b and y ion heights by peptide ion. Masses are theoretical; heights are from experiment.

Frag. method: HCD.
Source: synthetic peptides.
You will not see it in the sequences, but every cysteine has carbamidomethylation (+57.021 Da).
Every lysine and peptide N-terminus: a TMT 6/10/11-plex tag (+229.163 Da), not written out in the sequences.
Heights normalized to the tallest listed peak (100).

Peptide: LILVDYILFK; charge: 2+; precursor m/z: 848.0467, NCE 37
(343.254 100) (b1) / (376.276 59) (y1) / (456.338 93) (b2) / (523.344 57) (y2) / (569.422 78) (b3) / (636.428 57) (y3) / (668.491 31) (b4) / (749.512 22) (y4) /
(783.518 90) (b5) / (912.576 49) (y5) / (946.581 52) (b6) / (1027.603 39) (y6) / (1059.665 37) (b7) / (1126.671 29) (y7) / (1172.749 21) (b8) / (1239.755 27) (y8) /
(1319.818 5) (b9) / (1352.839 19) (y9)

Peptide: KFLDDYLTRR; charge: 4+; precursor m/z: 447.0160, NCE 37
(175.119 22) (y1) / (216.638 2) (y3^2) / (273.180 3) (y4^2) / (294.218 4) (b1^2) / (354.711 75) (y5^2) / (367.752 7) (b2^2) / (412.225 21) (y6^2) / (424.294 6) (b3^2) /
(432.268 6) (y3) / (469.738 2) (y7^2) / (481.807 28) (b4^2) / (526.280 2) (y8^2) / (537.648 6) (b9^3) / (539.321 100) (b5^2) / (545.352 3) (y4) / (599.814 4) (y9^2) /
(620.853 10) (b6^2) / (677.395 1) (b7^2)

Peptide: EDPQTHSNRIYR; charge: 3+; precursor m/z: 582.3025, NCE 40
(175.119 26) (y1) / (338.182 6) (y2) / (359.213 12) (b1) / (361.209 2) (y5^2) / (404.725 2) (y6^2) / (451.266 4) (y3) / (469.232 1) (b6^2) / (473.254 7) (y7^2) /
(474.240 100) (b2) / (523.778 3) (y8^2) / (569.770 1) (b8^2) / (571.292 5) (b3) / (636.334 97) (y10^2) / (647.820 8) (b9^2) / (693.847 2) (y11^2) / (699.351 12) (b4) /
(800.399 7) (b5) / (808.442 2) (y6)

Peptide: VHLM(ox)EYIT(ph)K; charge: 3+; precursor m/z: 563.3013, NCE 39
(233.652 16) (b2^2) / (290.194 39) (b3^2) / (329.239 27) (b1) / (363.712 58) (b4^2) / (376.276 36) (y1) / (428.233 56) (b5^2) / (466.298 100) (b2) / (509.765 5) (b6^2) /
(557.290 2) (y2) / (579.382 26) (b3) / (726.417 4) (b4) / (855.460 5) (b5) / (1018.523 2) (b6)

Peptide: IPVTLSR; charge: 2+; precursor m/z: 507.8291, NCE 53
(175.119 63) (y1) / (262.151 14) (y2) / (343.254 100) (b1) / (375.235 7) (y3) / (440.307 11) (b2) / (476.283 10) (y4) / (539.375 18) (b3) / (575.351 5) (y5) /
(640.423 5) (b4) / (672.404 19) (y6)

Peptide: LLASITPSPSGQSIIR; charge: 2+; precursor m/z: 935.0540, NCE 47
(175.119 36) (y1) / (288.203 6) (y2) / (343.254 100) (b1) / (401.287 4) (y3) / (456.338 49) (b2) / (488.319 4) (y4) / (527.375 39) (b3) / (614.407 33) (b4) /
(616.378 1) (y5) / (673.399 3) (y6) / (727.492 7) (b5) / (760.431 1) (y7) / (828.539 7) (b6) / (857.484 4) (y8) / (944.516 2) (y9) / (1012.624 1) (b8) /
(1041.569 7) (y10) / (1142.616 1) (y11) / (1342.733 2) (y13) / (1413.770 1) (y14)

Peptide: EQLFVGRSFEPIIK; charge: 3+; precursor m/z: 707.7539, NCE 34
(350.252 16) (y4^2) / (359.213 20) (b1) / (376.276 42) (y1) / (487.271 16) (b2) / (489.360 30) (y2) / (530.311 22) (b7^2) / (573.827 7) (b8^2) / (600.355 16) (b3) /
(602.444 8) (y3) / (638.385 8) (y9^2) / (647.361 9) (b9^2) / (687.919 7) (y10^2) / (699.497 100) (y4) / (711.883 94) (b10^2) / (747.424 21) (b4) / (760.409 9) (b11^2) /
(761.453 13) (y11^2) / (816.951 12) (b12^2) / (817.995 9) (y12^2) / (828.539 5) (y5) / (846.492 12) (b5) / (873.493 12) (b13^2) / (882.024 17) (y13^2) / (903.514 4) (b6) /
(1062.640 6) (y7)

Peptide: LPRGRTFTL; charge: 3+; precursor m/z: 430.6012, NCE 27
(132.102 100) (y1) / (233.150 56) (y2) / (298.708 54) (b3^2) / (327.218 2) (b4^2) / (343.254 37) (b1) / (405.269 11) (b5^2) / (455.793 4) (b6^2) / (474.275 12) (y8^2) /
(529.327 4) (b7^2) / (579.851 2) (b8^2) / (694.388 16) (y6)

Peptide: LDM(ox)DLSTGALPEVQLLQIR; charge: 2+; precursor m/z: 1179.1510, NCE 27
(175.119 38) (y1) / (288.203 14) (y2) / (343.254 31) (b1) / (416.262 10) (y3) / (458.281 93) (b2) / (529.346 10) (y4) / (605.317 17) (b3) / (642.430 10) (y5) /
(720.344 69) (b4) / (770.488 14) (y6) / (833.428 21) (b5) / (869.557 28) (y7) / (920.460 10) (b6) / (1021.507 17) (b7) / (1095.652 100) (y9) / (1149.566 24) (b9) /
(1208.736 28) (y10) / (1262.650 66) (b10) / (1279.773 7) (y11) / (1336.795 17) (y12) / (1437.842 14) (y13) / (1488.745 10) (b12) / (1524.874 10) (y14) / (1637.958 17) (y15)

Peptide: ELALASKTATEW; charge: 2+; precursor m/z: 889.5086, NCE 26
(205.097 2) (y1) / (435.187 2) (y3) / (472.297 27) (b2) / (543.334 17) (b3) / (586.376 16) (b7^2) / (607.272 3) (y5) / (636.900 19) (b8^2) / (656.418 23) (b4) /
(672.419 34) (b9^2) / (722.942 36) (b10^2) / (727.455 16) (b5) / (787.464 100) (b11^2) / (814.487 5) (b6) / (964.530 4) (y6) / (1051.562 9) (y7) / (1122.599 11) (y8) /
(1171.745 1) (b7) / (1235.683 4) (y9) / (1306.720 5) (y10)

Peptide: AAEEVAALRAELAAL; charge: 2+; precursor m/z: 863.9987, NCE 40
(132.102 9) (y1) / (203.139 13) (y2) / (274.176 3) (y3) / (301.207 100) (b1) / (372.244 46) (b2) / (501.287 57) (b3) / (570.832 21) (b9^2) / (606.351 4) (b10^2) /
(630.330 98) (b4) / (670.872 37) (b11^2) / (727.414 17) (b12^2) / (729.398 70) (b5) / (743.441 11) (y7) / (762.933 16) (b13^2) / (798.451 10) (b14^2) / (800.435 78) (b6) /
(856.525 7) (y8) / (871.472 85) (b7) / (927.562 10) (y9) / (984.556 29) (b8) / (998.599 19) (y10) / (1097.668 25) (y11) / (1226.710 20) (y12) / (1340.737 3) (b11) /
(1355.753 15) (y13) / (1426.790 19) (y14)

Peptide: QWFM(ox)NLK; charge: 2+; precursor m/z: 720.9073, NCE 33
(358.229 100) (b1) / (376.276 41) (y1) / (489.360 16) (y2) / (544.308 42) (b2) / (603.403 23) (y3) / (691.377 27) (b3) / (750.438 8) (y4) / (838.412 3) (b4) /
(897.507 8) (y5) / (952.455 4) (b5) / (1065.539 4) (b6) / (1083.586 10) (y6)

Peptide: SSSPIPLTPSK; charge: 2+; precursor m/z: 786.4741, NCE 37
(317.202 19) (b1) / (376.276 21) (y1) / (404.234 27) (b2) / (436.276 2) (y6^2) / (491.266 57) (b3) / (560.361 100) (y3) / (588.319 7) (b4) / (661.408 29) (y4) /
(701.403 60) (b5) / (774.492 5) (y5) / (798.456 3) (b6) / (871.545 61) (y6) / (911.540 10) (b7) / (984.629 4) (y7) / (1012.588 10) (b8) / (1081.682 7) (y8) /
(1168.714 1) (y9) / (1255.746 1) (y10)

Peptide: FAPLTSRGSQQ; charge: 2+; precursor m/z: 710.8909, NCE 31
(147.076 11) (y1) / (275.135 5) (y2) / (377.239 76) (b1) / (419.188 3) (y4) / (448.276 100) (b2) / (501.800 19) (b7^2) / (530.311 2) (b8^2) / (573.827 4) (b9^2) /
(575.290 4) (y5) / (637.856 45) (b10^2) / (658.413 16) (b4) / (662.322 7) (y6) / (759.460 15) (b5) / (763.369 8) (y7) / (846.492 6) (b6) / (876.453 4) (y8) /
(973.506 93) (y9) / (1044.543 50) (y10)